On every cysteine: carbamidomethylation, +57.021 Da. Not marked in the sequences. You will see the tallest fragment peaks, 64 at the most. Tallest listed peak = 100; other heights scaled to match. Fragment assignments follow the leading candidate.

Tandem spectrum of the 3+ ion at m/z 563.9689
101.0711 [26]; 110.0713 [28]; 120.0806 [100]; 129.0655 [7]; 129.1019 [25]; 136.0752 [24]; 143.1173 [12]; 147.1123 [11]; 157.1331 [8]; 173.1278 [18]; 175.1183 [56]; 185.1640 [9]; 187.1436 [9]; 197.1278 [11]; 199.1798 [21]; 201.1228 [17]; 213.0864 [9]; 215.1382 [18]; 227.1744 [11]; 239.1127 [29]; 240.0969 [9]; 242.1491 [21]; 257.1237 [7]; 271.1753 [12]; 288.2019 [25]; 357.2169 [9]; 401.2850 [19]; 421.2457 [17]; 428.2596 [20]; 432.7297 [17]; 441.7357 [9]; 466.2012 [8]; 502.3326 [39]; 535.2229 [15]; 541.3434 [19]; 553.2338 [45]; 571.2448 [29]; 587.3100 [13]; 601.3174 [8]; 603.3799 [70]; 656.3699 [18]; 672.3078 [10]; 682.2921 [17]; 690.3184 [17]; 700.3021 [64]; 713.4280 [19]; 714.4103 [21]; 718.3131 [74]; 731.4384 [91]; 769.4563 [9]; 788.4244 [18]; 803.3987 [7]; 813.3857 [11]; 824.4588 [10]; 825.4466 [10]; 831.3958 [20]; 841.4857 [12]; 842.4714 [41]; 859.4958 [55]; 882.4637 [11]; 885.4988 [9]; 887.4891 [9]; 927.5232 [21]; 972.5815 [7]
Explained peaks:
Imm-Q	101.0711
Imm-H	110.0713
Imm-F	120.0806
y1	175.1183
internal TI-28	187.1436
internal TI-18	197.1278
internal II-28	199.1798
internal TI	215.1382
internal II	227.1744
b2	239.1127
internal LQ	242.1491
internal QQ	257.1237
y2-17	271.1753
y2	288.2019
y6-18^2	357.2169
y3	401.2850
y7-18^2	421.2457
b5-18	466.2012
y4	502.3326
b6-18	553.2338
b6	571.2448
y5	603.3799
a7	690.3184
b7-18	700.3021
y6-18	713.4280
y6-17	714.4103
b7	718.3131
y6	731.4384
a8	803.3987
b8-18	813.3857
b8	831.3958
y7-18	841.4857
y7-17	842.4714
y7	859.4958
y8	972.5815
Best candidate: HTASSSFLQQTTIIR
How sure: very strong
Formula: C73H120N22O24; Theoretical neutral mass: 1688.8846 Da; Error: +0.2 ppm; Backbone bonds with an ion: 10 of 14; Observed mass: 1688.885 Da

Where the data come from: The sample: organism: Homo sapiens; material: ancient dental calculus; protein fraction: insoluble (GuHCl). Digestion enzyme: trypsin.